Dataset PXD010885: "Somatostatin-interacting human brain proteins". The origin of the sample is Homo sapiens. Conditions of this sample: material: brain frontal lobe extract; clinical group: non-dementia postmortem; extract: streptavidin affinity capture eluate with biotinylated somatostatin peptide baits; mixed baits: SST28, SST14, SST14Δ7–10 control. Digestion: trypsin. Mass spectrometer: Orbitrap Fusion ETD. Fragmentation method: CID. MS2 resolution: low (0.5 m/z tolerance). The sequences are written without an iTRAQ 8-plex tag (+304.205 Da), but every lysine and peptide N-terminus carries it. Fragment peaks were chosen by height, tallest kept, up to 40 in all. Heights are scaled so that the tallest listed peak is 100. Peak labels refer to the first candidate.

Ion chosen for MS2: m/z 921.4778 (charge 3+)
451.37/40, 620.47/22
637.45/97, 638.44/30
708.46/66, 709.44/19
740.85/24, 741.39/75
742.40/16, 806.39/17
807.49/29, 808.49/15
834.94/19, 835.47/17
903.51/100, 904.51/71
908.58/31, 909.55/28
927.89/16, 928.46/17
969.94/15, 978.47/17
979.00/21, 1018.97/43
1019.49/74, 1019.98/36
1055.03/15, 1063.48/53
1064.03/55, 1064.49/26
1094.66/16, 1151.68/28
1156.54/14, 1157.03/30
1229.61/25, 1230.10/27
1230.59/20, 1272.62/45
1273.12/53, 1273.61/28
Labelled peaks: 451.37 (y_1), 637.45 (y_2), 708.46 (y_3), 807.49 (y_4), 908.58 (y_5), 1094.66 (y_6), 1151.68 (y_7), 741.39 (b_4), 806.39 (b_14^2), 834.94 (b_15^2), 978.47 (b_17^2), 1063.48 (b_19^2), 1157.03 (b_20^2), 620.47 (y_2-NH3), 740.85 (b_13-H2O^2), 1018.97 (b_18-H2O^2), 927.89 (b_16^2 or y_15^2), 638.44 (y_2 13C), 709.44 (y_3 13C), 742.40 (b_4 13C), 808.49 (y_4 13C)
Candidates:
1. YDSAPATDGSGTALGWTVAWK (confidence 90%)
Chemical formula: C111[13C]14H188N30[15N]2O38; Monoisotopic mass: 2761.4173 Da; Precursor mass error: -2.1 ppm; Explained intensity: 51%; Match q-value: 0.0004; Neutral mass: 2761.412 Da